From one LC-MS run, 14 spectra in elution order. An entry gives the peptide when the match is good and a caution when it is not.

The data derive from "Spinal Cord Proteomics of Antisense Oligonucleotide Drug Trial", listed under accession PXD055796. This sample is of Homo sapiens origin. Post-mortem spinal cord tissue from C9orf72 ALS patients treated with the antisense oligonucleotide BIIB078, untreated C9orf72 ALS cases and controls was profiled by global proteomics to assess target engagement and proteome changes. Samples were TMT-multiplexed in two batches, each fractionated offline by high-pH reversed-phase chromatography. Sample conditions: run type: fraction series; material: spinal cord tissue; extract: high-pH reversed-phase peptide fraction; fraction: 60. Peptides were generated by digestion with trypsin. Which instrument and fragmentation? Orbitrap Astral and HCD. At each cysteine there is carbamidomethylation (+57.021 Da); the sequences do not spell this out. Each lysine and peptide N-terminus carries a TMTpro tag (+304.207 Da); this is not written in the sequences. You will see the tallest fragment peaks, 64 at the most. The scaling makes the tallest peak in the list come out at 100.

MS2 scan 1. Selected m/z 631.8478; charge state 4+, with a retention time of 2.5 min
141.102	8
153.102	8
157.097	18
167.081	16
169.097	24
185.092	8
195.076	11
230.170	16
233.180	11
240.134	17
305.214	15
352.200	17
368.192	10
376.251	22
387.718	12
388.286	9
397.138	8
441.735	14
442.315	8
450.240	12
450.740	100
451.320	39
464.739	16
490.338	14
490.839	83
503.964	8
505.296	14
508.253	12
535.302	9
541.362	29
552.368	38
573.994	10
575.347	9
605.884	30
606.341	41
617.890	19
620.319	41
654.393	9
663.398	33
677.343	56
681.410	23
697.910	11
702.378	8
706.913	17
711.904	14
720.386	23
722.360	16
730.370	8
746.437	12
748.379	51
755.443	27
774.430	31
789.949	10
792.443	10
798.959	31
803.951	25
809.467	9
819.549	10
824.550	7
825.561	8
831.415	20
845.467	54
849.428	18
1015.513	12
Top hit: AEDGATPSPSN[Ammonia-loss]ETPKK
Reliability: 75%
Lower-ranked matches: anything else - 25%
Precursor neutral mass: 2523.362 Da
Explained peaks: 490.839 y3^2+; 677.343 b4; 748.379 b5; 620.319 b3; 451.320 y1; 605.884 y5^2+; 541.362 y4^2+; 720.386 a5; 376.251 b1; 831.415 b6-18; 849.428 b6; 305.214 whole tag; 505.296 b2; 746.437 y8^2+; 697.910 y7^2+; 789.949 y9^2+; 654.393 y6^2+; 730.370 b5-18; 442.315 y2^2+

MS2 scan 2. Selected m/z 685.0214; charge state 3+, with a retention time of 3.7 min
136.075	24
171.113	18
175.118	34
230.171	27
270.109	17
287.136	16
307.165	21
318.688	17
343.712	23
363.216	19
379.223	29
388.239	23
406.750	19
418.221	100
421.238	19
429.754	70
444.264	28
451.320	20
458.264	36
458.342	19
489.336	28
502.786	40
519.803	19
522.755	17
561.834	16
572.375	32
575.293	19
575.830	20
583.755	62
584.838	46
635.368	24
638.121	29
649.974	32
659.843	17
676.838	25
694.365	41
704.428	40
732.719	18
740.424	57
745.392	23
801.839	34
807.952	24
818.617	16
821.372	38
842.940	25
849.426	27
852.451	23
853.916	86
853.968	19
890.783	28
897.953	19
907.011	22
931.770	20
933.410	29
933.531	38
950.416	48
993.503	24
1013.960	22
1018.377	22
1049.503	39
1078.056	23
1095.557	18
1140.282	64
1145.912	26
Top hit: ALTNATGAVESTSQAGDR
Reliability: 90%
Monoisotopic mass: 2052.0408 Da; Matched intensity: 13%; Precursor neutral mass: 2052.042 Da
Explained peaks: 950.416 y9; 704.428 b4; 821.372 y8; 933.531 b7; 175.118 y1; 572.375 b3-18; 489.336 b2

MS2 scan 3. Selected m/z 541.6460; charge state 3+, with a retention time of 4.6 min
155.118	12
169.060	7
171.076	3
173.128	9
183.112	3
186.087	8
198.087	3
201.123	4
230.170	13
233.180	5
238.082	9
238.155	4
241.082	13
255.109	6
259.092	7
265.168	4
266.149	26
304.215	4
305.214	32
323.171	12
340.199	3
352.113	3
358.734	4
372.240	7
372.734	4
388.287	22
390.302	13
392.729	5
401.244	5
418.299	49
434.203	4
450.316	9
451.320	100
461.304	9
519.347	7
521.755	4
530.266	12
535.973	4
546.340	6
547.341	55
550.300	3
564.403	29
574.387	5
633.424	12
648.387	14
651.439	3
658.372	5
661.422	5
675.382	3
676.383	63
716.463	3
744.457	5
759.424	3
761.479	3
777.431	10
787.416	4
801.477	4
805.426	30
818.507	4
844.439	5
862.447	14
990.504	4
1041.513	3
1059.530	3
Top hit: LEEEGQS[Dehydrated]LK
Reliability: 90%
Monoisotopic mass: 1621.9172 Da; Matched intensity: 73%; Precursor neutral mass: 1621.916 Da
Explained peaks: 451.320 y1; 676.383 b3; 547.341 b2; 418.299 b1; 305.214 whole tag; 805.426 b4; 564.403 y2; 862.447 b5; 648.387 a3; 241.082 internal EE-18; 390.302 a1; 155.118 internal S[Dehydrated]L-28; 633.424 y3; 777.431 a4; 186.087 internal GQ; 259.092 internal EE; 519.347 a2; 372.240 y4-18^2+; 255.109 internal GQS[Dehydrated]; 844.439 b5-18; 401.244 y5-17^2+; 658.372 b3-18; 744.457 y4-17; 818.507 y5; 535.973 p-17^3+; 801.477 y5-17; 372.734 y4-17^2+; 787.416 b4-18; 990.504 b6; 761.479 y4; 1059.530 b7; 198.087 internal QS[Dehydrated]; 1041.513 b7-18; 183.112 internal S[Dehydrated]L

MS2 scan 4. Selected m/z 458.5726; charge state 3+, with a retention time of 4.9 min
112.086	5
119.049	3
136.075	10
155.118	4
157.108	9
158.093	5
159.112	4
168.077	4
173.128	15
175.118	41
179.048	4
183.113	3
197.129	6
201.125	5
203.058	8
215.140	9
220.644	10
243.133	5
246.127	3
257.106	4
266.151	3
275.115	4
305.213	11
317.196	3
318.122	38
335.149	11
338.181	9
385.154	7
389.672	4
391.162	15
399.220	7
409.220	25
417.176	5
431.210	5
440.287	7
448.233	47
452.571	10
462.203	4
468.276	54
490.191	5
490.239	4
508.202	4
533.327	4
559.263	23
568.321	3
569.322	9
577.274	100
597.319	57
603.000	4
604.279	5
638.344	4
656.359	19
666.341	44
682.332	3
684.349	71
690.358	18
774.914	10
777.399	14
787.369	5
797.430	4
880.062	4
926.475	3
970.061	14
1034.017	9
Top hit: YESLELCR
Reliability: 99%
Monoisotopic mass: 1372.6981 Da; Matched intensity: 73%; Precursor neutral mass: 1372.696 Da
Explained peaks: 577.274 y4; 684.349 b3; 597.319 b2; 468.276 b1; 448.233 y3; 666.341 b3-18; 175.118 y1; 318.122 y2-17; 559.263 y4-18; 656.359 a3; 690.358 y5; 173.128 internal SL-28; 335.149 y2; 305.213 whole tag; 452.571 p-18^3+; 136.075 Y immonium; 215.140 internal LE-28; 569.322 a2; 157.108 y1-18; 112.086 R-17 immonium; 158.093 y1-17; 201.125 internal SL; 431.210 y3-17; 243.133 internal LE; 797.430 b4; 168.077 y2^2+; 183.113 internal SL-18; 926.475 b5

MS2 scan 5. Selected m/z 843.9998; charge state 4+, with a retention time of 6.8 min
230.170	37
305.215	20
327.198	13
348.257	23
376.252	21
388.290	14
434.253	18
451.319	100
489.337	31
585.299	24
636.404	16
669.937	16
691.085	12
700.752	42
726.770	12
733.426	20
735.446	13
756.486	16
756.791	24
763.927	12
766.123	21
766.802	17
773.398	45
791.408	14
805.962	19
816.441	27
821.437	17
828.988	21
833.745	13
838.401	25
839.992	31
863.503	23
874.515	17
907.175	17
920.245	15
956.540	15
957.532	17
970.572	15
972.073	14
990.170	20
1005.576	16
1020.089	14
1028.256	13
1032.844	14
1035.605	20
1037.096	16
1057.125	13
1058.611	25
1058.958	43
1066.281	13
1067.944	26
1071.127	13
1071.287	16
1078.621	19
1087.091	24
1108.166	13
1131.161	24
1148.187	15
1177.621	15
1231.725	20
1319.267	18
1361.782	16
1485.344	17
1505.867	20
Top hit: AIFTGYYGKGKPVPTQGSR[Deamidated]K
Reliability: 20%
Lower-ranked matches: AIFTGYYGKGKPVPTQ[Deamidated]GSRK - 15%; anything else - 65%
Precursor neutral mass: 3371.970 Da
Explained peaks (first sequence): 451.319 y1; 489.337 b2; 348.257 a1; 376.252 b1; 305.215 whole tag; 1078.621 y7; 874.515 b16^3+; 957.532 b6; 636.404 b3; 1177.621 b8; 1148.187 b13^2+

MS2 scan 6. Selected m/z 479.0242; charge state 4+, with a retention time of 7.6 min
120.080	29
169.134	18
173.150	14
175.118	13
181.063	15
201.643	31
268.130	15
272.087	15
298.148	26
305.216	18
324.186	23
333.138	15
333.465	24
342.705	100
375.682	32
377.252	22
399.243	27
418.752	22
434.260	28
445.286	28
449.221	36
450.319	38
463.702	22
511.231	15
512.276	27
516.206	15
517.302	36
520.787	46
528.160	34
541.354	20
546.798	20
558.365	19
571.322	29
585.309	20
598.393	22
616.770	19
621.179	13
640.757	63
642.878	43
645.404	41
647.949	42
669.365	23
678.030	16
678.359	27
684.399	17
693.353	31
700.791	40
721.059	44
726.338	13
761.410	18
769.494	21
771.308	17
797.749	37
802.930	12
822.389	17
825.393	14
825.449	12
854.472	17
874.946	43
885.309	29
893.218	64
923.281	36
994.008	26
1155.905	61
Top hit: EHLIENEVSILR[Deamidated]R
Reliability: 90%
Monoisotopic mass: 1912.0703 Da; Matched intensity: 27%; Precursor neutral mass: 1912.068 Da
Explained peaks: 342.705 b3^2+; 520.787 b6^2+; 645.404 y5; 571.322 b2; 434.260 b1; 445.286 y3; 678.359 b9^2+; 512.276 b6-17^2+; 399.243 b4^2+; 669.365 b9-18^2+; 541.354 y4-17; 585.309 b7^2+; 558.365 y4; 305.216 whole tag; 684.399 b3; 175.118 y1

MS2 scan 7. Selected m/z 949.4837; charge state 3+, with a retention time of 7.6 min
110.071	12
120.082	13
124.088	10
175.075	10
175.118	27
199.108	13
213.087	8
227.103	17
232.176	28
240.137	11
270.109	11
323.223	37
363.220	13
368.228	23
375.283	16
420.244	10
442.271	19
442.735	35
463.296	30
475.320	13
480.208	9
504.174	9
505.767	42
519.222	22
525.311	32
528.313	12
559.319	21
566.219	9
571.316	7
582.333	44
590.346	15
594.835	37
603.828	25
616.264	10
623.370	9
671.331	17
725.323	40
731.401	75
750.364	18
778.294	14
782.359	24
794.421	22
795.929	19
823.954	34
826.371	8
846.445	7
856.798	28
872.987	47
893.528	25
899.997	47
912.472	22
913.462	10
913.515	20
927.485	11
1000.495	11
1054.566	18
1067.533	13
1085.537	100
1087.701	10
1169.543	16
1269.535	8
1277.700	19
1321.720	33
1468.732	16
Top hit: VADREPSFLAAQGN[Deamidated]GYAPDGPPGVR
Reliability: 80%
Lower-ranked matches: anything else - 20%
Precursor neutral mass: 2845.429 Da
Explained peaks: 1085.537 y11; 731.401 b11^2+; 582.333 y6; 823.954 b13^2+; 525.311 y5; 175.118 y1; 603.828 b8^2+; 794.421 y8; 590.346 b3; 120.082 F immonium; 475.320 b2; 1067.533 y11-18; 270.109 internal PDG

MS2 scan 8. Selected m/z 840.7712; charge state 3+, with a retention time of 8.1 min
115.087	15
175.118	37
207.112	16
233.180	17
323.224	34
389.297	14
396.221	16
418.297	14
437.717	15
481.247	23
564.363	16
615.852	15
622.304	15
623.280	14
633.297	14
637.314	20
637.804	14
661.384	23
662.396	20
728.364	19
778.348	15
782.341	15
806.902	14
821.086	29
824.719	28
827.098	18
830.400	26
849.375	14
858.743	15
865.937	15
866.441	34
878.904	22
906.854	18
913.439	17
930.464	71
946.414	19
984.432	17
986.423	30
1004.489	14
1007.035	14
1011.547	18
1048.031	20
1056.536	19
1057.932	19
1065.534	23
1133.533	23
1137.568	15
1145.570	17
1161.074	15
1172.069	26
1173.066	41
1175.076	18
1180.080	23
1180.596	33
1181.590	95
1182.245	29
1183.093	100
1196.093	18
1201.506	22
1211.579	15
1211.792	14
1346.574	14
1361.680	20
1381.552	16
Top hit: LQDETNLRLEAENN[Ammonia-loss]LAAYR
Reliability: 20%
Lower-ranked matches: LQDETNLRLEAEN[Ammonia-loss]NLAAYR - 20%; anything else - 60%
Precursor neutral mass: 2519.292 Da
Explained peaks (first sequence): 930.464 y16^2+; 175.118 y1; 661.384 b3; 1133.533 y10; 1048.031 b16-17^2+; 1056.536 b16^2+; 865.937 y15^2+; 1004.489 y9; 418.297 b1; 806.902 y14-17^2+

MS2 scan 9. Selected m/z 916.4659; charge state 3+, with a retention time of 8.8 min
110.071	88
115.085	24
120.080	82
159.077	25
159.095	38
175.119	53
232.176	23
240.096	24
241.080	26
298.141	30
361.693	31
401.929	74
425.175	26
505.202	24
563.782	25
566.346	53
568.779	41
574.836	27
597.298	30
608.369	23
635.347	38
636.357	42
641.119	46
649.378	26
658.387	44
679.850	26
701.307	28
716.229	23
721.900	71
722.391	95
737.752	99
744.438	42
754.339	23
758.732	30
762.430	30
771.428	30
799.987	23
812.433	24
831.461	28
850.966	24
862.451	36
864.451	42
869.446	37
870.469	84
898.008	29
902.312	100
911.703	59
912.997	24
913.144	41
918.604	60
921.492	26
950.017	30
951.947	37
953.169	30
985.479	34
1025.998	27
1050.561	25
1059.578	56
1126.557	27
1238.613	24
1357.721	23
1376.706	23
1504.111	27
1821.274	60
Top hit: QMASFQESVGETSSQSVVVAVDR selected as M+2
Reliability: 85%
Lower-ranked matches: anything else - 15%
Monoisotopic mass: 2744.3612 Da; Matched intensity: 19%; Precursor neutral mass: 2746.376 Da (M+2 peak)
Explained peaks: 722.391 b4; 120.080 F immonium; 1059.578 y10; 175.119 y1; 658.387 y6; 635.347 b3; 869.446 b5; 1126.557 b7; 679.850 y13-18^2+; 1376.706 y13

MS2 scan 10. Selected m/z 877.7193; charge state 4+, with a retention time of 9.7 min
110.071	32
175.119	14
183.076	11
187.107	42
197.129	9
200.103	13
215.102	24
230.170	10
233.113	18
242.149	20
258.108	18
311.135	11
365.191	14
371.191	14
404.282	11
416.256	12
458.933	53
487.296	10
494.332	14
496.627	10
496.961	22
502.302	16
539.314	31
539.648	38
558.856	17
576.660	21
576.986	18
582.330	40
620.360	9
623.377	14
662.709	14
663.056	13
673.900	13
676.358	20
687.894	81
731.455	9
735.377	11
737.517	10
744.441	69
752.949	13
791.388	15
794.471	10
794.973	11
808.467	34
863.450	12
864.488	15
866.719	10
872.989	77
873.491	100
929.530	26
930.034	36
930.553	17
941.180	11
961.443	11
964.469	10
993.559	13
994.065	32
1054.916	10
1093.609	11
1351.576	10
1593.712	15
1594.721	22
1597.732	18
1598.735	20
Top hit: KLHEEEIQELQAQIQEQHVQIDVD
Reliability: 90%
Monoisotopic mass: 3506.8502 Da; Matched intensity: 60%; Precursor neutral mass: 3506.848 Da
Explained peaks: 873.491 b9^2+ isotope; 687.894 b6^2+; 872.989 b9^2+; 744.441 b7^2+; 458.933 b6^3+; 582.330 b9^3+; 539.648 b8^3+ isotope; 930.034 b10^2+ isotope; 808.467 b8^2+; 110.071 H immonium; 539.314 b8^3+; 929.530 b10^2+; 215.102 y2-18; 242.149 internal IQ; 233.113 y2; 258.108 internal QE; 558.856 b4^2+; 365.191 internal QHV; 623.377 b5^2+; 494.332 b3^2+; 662.709 b11^3+; 371.191 internal EIQ; 993.559 b11^2+; 200.103 internal QA; 496.627 b7^3+; 737.517 b1

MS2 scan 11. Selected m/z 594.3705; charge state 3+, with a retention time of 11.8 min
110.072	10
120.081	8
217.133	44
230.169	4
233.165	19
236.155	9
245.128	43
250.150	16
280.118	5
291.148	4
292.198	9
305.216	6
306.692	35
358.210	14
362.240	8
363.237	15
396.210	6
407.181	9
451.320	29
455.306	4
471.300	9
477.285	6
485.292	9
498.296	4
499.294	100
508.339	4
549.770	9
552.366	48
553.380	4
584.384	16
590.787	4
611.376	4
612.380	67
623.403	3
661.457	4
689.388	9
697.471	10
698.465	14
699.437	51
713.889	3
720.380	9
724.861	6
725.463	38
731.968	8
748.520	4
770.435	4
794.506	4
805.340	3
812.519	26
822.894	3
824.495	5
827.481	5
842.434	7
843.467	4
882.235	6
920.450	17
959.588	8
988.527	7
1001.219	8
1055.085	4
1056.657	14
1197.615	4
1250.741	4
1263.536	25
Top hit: GHLIPFIFTK
Reliability: 99%
Monoisotopic mass: 1780.0897 Da; Matched intensity: 70%; Precursor neutral mass: 1780.090 Da
Explained peaks: 499.294 b2; 612.380 b3; 699.437 y3; 552.366 y2; 217.133 internal PF-28; 245.128 internal PF; 725.463 b4; 306.692 b3^2+; 451.320 y1; 812.519 y4; 250.150 b2^2+; 584.384 a3; 363.237 b4^2+; 1056.657 y6; 358.210 internal IPF; 110.072 H immonium; 697.471 a4; 485.292 b6^2+; 471.300 a2; 120.081 F immonium; 959.588 y5; 362.240 b1; 305.216 whole tag; 794.506 y4-18

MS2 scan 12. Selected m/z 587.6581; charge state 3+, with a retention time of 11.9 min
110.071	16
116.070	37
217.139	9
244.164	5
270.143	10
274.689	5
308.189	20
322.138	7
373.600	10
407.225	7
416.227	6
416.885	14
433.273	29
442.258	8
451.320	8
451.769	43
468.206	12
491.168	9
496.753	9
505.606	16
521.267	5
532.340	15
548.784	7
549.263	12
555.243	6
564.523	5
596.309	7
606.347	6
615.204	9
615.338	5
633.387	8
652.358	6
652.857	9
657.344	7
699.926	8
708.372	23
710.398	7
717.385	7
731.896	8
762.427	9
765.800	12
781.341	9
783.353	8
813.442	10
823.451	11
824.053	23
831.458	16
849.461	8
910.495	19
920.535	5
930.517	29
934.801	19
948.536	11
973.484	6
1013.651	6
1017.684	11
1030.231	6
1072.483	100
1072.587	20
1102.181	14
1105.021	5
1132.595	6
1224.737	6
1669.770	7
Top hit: unknown
Precursor neutral mass: 1759.952 Da

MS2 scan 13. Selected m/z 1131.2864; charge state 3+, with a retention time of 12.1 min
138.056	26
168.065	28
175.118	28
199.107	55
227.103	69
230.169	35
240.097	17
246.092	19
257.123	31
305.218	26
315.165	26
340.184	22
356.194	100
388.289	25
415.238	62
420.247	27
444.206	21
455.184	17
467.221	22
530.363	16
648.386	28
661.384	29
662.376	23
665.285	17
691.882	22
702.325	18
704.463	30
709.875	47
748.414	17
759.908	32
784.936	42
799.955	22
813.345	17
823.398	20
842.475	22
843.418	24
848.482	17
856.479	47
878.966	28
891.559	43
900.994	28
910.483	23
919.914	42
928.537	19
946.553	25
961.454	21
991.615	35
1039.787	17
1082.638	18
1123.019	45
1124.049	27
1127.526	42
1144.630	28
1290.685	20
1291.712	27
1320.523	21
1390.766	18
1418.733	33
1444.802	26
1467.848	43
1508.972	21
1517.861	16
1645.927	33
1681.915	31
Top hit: DLQVSVESQQVQQVEVEATVKPELT
Reliability: 75%
Lower-ranked matches: anything else - 25%
Precursor neutral mass: 3390.837 Da
Explained peaks: 891.559 y5; 1418.733 b10; 661.384 b3; 1144.630 b8-18; 420.247 b1; 946.553 b6; 1290.685 b9; 928.537 b6-18

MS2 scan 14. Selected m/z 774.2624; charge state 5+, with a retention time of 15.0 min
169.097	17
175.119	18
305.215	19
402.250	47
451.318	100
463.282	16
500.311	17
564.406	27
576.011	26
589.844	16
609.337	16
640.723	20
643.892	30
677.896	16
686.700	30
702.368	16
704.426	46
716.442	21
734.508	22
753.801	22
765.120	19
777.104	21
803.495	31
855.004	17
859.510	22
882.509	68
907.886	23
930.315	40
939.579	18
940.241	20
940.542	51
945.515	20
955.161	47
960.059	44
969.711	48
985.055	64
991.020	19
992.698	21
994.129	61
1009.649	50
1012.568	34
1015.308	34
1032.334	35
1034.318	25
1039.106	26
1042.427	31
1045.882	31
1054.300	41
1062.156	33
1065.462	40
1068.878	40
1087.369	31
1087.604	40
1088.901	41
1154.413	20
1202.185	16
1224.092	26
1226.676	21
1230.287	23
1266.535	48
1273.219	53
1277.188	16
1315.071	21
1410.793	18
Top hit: GTIQVITQGTSLKNAGNCLSPAVIVGLLK selected as M+2
Reliability: 90%
Monoisotopic mass: 3864.2692 Da; Matched intensity: 15%; Precursor neutral mass: 3866.276 Da (M+2 peak)
Explained peaks: 451.318 y1; 704.426 b4; 803.495 b5; 564.406 y2; 734.508 y4; 1226.676 b18^2+; 305.215 whole tag; 1410.793 b22^2+; 463.282 b2